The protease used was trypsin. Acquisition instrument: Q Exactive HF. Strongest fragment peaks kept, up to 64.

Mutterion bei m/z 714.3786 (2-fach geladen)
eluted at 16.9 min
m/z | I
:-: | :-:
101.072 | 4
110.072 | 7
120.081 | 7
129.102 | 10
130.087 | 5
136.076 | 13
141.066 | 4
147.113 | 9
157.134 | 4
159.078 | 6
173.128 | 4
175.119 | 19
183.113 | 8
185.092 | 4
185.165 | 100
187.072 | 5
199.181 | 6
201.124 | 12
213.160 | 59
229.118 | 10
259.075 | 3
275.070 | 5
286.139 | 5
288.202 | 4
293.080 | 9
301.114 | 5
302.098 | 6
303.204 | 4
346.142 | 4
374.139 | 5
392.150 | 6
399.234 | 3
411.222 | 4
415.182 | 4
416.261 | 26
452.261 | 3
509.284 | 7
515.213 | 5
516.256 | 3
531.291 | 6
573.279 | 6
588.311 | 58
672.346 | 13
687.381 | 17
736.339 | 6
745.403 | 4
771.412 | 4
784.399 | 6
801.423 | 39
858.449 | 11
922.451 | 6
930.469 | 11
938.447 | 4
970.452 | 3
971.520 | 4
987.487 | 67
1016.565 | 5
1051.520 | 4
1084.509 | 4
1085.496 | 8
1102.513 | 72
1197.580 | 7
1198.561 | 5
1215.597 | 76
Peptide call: VILDGENVGDQIR, confident, 99%
Modifications: none
Formula: C60H102N18O22
Calculated monoisotopic mass: 1426.7416 Da
Error: +0.7 ppm
Bond coverage: 11 of 12
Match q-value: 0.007
Precursor neutral mass: 1426.743 Da
Cleavage: one end was not made by the enzyme
Explained peaks: 175.119: y1 +R; 288.202: y2 +I; 416.261: y3 +Q; 531.291: y4 +D; 588.311: y5 +G; 687.381: y6 +V; 801.423: y7 +N; 930.469: y8 +E; 987.487: y9 +G; 1102.513: y10 +D; 1215.597: y11 +L; 213.160: b2 +VI; 399.234: y3-NH3; 784.399: y7-NH3; 970.452: y9-NH3; 1084.509: y10-H2O; 1085.496: y10-NH3; 1197.580: y11-H2O; 1198.561: y11-NH3; 185.165: a2; 159.078: int(GE-CO); 187.072: int(GE); 201.124: int(LD-CO); 229.118: int(LD); 286.139: int(LDG); 301.114: int(GEN); 302.098: int(DGE); 415.182: int(LDGE); 101.072: immonium Q